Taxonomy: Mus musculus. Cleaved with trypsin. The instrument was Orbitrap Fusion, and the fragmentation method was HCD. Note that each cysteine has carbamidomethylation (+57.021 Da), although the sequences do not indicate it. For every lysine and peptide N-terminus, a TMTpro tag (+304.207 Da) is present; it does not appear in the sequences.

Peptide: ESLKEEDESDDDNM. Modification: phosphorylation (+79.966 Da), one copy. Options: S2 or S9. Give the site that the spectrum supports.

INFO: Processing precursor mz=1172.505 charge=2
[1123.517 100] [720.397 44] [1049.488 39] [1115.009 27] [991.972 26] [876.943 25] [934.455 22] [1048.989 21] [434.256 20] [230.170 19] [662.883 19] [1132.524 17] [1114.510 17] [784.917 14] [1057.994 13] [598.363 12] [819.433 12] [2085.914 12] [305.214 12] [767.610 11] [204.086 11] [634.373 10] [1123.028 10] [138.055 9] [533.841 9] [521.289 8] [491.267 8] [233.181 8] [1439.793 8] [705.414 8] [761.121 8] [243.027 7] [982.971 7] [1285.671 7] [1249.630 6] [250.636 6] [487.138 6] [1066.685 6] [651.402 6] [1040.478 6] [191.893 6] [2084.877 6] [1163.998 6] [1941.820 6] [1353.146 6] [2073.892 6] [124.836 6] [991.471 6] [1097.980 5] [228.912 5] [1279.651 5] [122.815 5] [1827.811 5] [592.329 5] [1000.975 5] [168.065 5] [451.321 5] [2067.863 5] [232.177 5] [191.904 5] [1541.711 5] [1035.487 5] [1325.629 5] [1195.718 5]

The modification is located at S9, i.e. ESLKEEDES[Phospho]DDDNM. When tested against b3 at 634.373, b7^2 at 720.397 and b8^2 at 784.917, the placement at S9 holds and the placement at S2 does not.

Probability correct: 99%
Annotation:
305.21,cleaved tag
434.26,b1
521.29,b2
634.37,b3
720.40,b7^2
784.92,b8^2
819.43,b9-H3PO4^2
876.94,b10-H3PO4^2
934.46,b11-H3PO4^2
991.97,b12-H3PO4^2
1048.99,b13-H3PO4^2
1049.49,b13-H3PO4^2 M+1
1066.69,b4
1097.98,b13^2
1123.52,precursor-H3PO4^2
1164.00,precursor-NH3^2
1195.72,b5
1439.79,b7